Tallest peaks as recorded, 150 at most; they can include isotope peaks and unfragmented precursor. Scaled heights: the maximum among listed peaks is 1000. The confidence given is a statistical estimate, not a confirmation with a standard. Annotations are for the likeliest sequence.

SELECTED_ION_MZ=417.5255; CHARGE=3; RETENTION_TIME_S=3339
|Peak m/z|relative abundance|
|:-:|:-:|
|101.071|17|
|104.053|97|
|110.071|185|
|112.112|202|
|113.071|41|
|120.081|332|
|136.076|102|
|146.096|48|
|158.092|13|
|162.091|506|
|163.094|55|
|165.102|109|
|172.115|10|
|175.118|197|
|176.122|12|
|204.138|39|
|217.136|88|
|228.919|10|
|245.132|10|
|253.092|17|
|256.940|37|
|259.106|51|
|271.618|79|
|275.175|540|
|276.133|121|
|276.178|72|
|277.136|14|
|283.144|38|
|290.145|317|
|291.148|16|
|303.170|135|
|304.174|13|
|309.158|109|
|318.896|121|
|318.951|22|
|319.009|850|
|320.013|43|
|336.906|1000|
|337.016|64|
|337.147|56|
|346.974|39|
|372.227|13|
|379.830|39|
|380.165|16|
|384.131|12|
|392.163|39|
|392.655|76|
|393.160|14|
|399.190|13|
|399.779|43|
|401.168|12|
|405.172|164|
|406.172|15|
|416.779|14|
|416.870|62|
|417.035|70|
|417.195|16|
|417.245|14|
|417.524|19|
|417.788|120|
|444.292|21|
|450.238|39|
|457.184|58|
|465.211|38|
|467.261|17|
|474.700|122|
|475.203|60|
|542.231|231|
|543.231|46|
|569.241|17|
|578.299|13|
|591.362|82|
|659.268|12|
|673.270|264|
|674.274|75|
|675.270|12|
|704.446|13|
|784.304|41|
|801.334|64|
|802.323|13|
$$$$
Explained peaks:
y(1)+: 175.118
y(2)+: 290.145
y(3)+: 405.172
y(4)+: 542.231
y(4)++: 271.618
y(5)+: 673.270
y(6)+: 801.334
y(6)++: 401.168
y(7)++: 474.700
b(2)+: 303.170
b(3)+: 450.238
b(4)+: 578.299
y(1)-NH3+: 158.092
y(6)-NH3+: 784.304
y(6)-H2O++: 392.163
y(6)-NH3++: 392.655
a(1)+: 112.112
a(2)+: 275.175
precursor+++: 417.524
int HD: 253.092
int FQ: 276.133
int MHD: 384.131
Q immonium: 101.071
M immonium: 104.053
H immonium: 110.071
F immonium: 120.081
Y immonium: 136.076
y(1)+ 13C: 176.122
a(2)+ 13C: 276.178
int FQ 13C: 277.136
y(2)+ 13C: 291.148
b(2)+ 13C: 304.174
y(6)-NH3++ 13C: 393.160
y(3)+ 13C: 406.172
y(7)++ 13C: 475.203
y(4)+ 13C: 543.231
y(5)+ 13C: 674.274
What it could be:
- (+26)-LYFQMHDDR: 0.65
- another sequence or form: 0.35

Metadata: Biological source: Saccharomyces cerevisiae. Recorded for this sample: strain: BY4741; material: cells; genotype: ARD1-protein A tagged; treatment: bait Ard1p (NatA); extract: IgG affinity purification of translating ribosomes (sel-TRAP). Proteolytic enzyme: trypsin. Peptides were fragmented with HCD and the spectra were recorded on Q Exactive.